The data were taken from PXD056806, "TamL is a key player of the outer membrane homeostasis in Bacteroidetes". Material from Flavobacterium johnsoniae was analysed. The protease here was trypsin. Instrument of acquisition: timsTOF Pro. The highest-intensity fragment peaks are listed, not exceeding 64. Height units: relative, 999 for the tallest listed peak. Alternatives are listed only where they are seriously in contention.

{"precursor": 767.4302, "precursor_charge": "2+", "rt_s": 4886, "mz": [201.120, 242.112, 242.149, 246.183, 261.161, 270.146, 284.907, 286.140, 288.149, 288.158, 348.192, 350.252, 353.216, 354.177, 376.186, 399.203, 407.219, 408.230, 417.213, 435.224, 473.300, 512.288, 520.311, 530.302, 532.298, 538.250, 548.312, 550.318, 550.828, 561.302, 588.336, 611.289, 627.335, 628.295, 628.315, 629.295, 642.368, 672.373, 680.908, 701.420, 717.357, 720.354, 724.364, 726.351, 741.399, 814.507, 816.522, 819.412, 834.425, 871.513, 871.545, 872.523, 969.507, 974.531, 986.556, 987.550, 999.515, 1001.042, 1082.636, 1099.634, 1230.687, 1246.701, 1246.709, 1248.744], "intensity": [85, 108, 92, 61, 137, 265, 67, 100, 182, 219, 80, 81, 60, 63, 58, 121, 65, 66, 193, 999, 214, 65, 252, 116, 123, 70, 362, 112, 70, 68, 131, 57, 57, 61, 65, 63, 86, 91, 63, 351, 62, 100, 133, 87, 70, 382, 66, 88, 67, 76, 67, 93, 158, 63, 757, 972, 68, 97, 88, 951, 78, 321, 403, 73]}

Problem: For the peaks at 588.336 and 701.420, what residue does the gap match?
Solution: A residue mass of 113.084, that of leucine or isoleucine (L/I), matches the observed gap of 113.084.

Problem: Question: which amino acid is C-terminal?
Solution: It is lysine (K).

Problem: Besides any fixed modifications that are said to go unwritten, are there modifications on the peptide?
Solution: Yes, it is modified: deamidation on N6.

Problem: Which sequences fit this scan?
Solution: SSIFIN(deam)GILDNLVK [95%]

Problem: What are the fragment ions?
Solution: b4 435.224, y10 1099.634, y9 986.556, y7 814.507, b5 548.312, y6 701.420, y11 1246.701, b3-H2O 270.146, a5 520.311, b3 288.158, y4 473.300, b4-H2O 417.213, y9-NH3 969.507, IF internal 261.161, y5 588.336, b5-H2O 530.302, y10++ 550.318, IN(deam)G internal 286.140, b7 720.354, SIF internal 348.192, y8 871.513, y2 246.183, FIN(deam) internal 376.186